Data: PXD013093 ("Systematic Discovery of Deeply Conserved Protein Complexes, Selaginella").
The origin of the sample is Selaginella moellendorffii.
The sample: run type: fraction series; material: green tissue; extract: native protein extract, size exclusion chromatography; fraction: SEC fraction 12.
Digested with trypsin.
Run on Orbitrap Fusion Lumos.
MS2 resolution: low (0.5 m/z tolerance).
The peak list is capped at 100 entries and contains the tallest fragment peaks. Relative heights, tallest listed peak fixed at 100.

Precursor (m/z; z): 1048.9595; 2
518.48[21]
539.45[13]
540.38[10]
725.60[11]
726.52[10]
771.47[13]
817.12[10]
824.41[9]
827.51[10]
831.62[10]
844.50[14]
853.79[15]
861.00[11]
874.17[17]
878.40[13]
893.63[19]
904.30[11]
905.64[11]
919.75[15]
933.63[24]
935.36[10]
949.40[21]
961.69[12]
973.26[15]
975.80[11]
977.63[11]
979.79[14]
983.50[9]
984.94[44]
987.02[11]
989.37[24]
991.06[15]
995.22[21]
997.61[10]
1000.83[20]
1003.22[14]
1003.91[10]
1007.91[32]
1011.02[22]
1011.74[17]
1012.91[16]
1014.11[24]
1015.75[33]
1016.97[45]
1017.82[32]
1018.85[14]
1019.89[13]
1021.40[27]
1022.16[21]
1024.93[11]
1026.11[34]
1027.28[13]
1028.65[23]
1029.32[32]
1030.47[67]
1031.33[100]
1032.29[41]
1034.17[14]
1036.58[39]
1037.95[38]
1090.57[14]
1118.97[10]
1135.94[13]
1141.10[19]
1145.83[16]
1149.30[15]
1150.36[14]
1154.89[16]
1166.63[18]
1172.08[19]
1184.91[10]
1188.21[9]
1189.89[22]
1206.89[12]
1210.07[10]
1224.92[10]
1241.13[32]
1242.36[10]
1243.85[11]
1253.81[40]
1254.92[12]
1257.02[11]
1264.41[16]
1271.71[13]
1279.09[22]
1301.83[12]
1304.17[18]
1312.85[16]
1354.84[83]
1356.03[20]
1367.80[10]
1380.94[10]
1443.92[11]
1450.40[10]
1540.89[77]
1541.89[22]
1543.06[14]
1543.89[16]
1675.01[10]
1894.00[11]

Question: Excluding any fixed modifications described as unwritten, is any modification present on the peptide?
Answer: Yes. Modification entry: oxidation on M10.

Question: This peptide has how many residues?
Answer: A total of 19 residues.

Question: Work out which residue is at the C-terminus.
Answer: Lysine, written K.

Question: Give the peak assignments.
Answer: y6 518.48, y11 1166.63, y12 1253.81, y13 1354.84, y14 1540.89, b7 844.50, b17 1894.00, b5-H2O 539.45, b6-H2O 725.60, b9-H2O 1028.65, b7-NH3 or y15(2+) 827.51, y12+i 1254.92, y13+i 1356.03, y14+i 1541.89

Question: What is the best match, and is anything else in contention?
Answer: DNLTLWTSDM[+15.9949]QEEGAGEGK (firm)

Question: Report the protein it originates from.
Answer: 14-3-3 domain-containing protein (SELMODRAFT_184464, D8R448), residues 229 to 247.

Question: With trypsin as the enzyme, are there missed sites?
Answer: It has none.